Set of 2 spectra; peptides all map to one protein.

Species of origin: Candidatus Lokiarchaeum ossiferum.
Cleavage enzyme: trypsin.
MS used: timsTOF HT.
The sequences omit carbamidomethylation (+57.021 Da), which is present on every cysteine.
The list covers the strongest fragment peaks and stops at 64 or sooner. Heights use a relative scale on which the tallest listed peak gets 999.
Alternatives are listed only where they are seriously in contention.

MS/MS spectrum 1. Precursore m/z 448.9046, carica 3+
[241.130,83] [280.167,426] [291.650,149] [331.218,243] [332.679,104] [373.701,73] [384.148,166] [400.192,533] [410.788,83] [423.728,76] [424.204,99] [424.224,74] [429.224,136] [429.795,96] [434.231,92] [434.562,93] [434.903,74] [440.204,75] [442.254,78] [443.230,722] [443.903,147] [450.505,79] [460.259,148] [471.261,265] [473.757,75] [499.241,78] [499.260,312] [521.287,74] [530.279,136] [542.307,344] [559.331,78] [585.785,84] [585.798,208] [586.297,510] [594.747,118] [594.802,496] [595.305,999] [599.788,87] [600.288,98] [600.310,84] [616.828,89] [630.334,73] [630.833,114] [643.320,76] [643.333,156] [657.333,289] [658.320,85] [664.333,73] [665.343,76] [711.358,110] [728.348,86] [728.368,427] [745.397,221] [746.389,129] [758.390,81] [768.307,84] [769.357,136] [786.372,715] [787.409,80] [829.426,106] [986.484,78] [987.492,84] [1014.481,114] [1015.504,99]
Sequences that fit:
  RENVTGEVERR	confident
What each peak is: b_4-H2O++ (241.130), y_4++ (280.167), b_5-H2O++ (291.650), y_2+ (331.218), b_3+ (400.192), y_7++ (423.728), y_3-H2O+ (442.254), b_8++ (443.230), y_3+ (460.259), b_9-NH3++ (499.241), b_4+ (499.260), y_9++ (530.279), y_4-NH3+ (542.307), y_4+ (559.331), b_10++ (585.798), y_10-NH3++ (586.297), y_10++ (594.802), b_5+ (600.310), b_6+ (657.333), y_6-NH3+ (728.368), y_6+ (745.397), b_7-NH3+ (769.357), b_7+ (786.372), y_7-NH3+ (829.426), a_9+ (986.484), a_9+ isotope (987.492), b_9+ (1014.481)

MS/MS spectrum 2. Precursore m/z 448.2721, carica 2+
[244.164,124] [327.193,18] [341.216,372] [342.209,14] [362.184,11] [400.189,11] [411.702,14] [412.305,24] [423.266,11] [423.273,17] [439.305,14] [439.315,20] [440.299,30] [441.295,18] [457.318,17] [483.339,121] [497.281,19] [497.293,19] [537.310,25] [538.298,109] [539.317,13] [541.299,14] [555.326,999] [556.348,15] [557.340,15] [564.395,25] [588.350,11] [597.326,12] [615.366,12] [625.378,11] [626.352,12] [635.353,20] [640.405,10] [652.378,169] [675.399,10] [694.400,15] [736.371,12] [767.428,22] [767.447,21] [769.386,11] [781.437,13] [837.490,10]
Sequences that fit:
  RLGIDPPK	confident
What each peak is: y_2+ (244.164), y_3+ (341.216), a_4+ (412.305), b_4-NH3+ (423.273), b_4+ (440.299), b_5-H2O+ (537.310), b_5-NH3+ (538.298), b_5+ (555.326), y_6+ (626.352), b_6-NH3+ (635.353), b_6+ (652.378)

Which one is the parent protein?
VCP-like ATPase (NEF87_004010, A0ABY6HW16).

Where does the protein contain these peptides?
RLGIDPPK (222-229), RENVTGEVERR (303-313).

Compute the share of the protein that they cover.
19 of 746 residues, which is 3%.